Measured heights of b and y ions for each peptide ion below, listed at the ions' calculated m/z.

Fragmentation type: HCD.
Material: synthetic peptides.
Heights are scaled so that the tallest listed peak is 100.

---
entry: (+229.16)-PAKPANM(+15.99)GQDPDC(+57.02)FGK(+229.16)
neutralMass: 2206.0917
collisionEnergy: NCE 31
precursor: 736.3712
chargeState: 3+
m_z: [263.681,347.726,370.702,376.276,404.748,433.297,476.742,478.265,506.776,526.355,534.255,570.805,580.366,628.319,676.845,694.445,734.359,740.396,808.488,814.374,841.379,855.423,952.476,1012.545,1067.503,1140.603,1195.562,1252.583,1255.630]
ab: [1,2,3,9,3,40,33,10,7,64,8,14,27,49,2,8,5,29,10,3,11,14,100,2,21,3,3,6,11]
ann: ["b_3++","b_5++","y_4++","y_1+","b_6++","y_2+","y_6++","b_7++","b_8++","b_3+","y_7++","b_9++","y_3+","b_10++","b_11++","b_5+","b_12++","y_4+","b_6+","b_13++","y_13++","y_5+","y_6+","b_8+","y_7+","b_9+","y_8+","y_9+","b_10+"]

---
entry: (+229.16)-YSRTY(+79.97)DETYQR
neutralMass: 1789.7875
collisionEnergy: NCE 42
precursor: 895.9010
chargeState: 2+
m_z: [175.119,303.178,393.234,466.241,480.266,490.726,548.239,567.289,612.760,636.367,656.272,663.284,696.331,699.788,744.816,808.845,811.358,980.444,1054.388,1095.471,1155.435,1224.514]
ab: [100,22,33,19,13,3,31,40,9,12,3,4,78,8,4,10,9,4,4,23,9,5]
ann: ["y_1+","y_2+","b_1+","y_3+","b_2+","b_5++","b_6++","y_4+","b_7++","b_3+","y_9++","b_8++","y_5+","y_10++","b_9++","b_10++","y_6+","b_5+","y_7+","b_6+","y_8+","b_7+"]

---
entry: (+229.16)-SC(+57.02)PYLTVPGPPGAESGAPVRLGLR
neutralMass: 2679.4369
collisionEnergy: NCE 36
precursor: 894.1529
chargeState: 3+
m_z: [175.119,288.203,317.202,345.224,405.769,441.288,458.309,469.798,477.233,513.314,690.391,737.349,738.918,767.428,810.531,815.955,850.433,865.489,916.013,951.481,1025.621,1050.549,1102.613,1204.623,1253.670,1379.775,1476.828,1630.902]
ab: [62,4,30,6,4,6,10,4,94,34,12,58,36,12,6,100,56,12,8,90,14,62,18,20,12,16,10,18]
ann: ["y_1+","y_2+","b_1+","y_3+","y_7++","y_8++","y_4+","y_9++","b_2+","y_10++","y_14++","b_4+","y_15++","y_16++","y_7+","y_17++","b_5+","y_18++","y_19++","b_6+","y_10+","b_7+","y_22++","b_9+","b_23++","y_14+","y_15+","y_17+"]

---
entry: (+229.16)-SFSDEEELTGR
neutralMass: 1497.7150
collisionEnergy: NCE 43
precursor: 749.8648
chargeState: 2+
m_z: [175.119,232.140,317.202,333.188,446.272,464.271,551.303,575.315,666.330,704.357,795.372,833.400,924.415,948.427,1035.459,1053.457,1166.542,1182.527,1267.589,1324.611]
ab: [100,39,86,31,68,26,20,34,87,21,50,51,50,7,15,42,4,8,1,10]
ann: ["y_1+","y_2+","b_1+","y_3+","y_4+","b_2+","b_3+","y_5+","b_4+","y_6+","b_5+","y_7+","b_6+","y_8+","y_9+","b_7+","b_8+","y_10+","b_9+","b_10+"]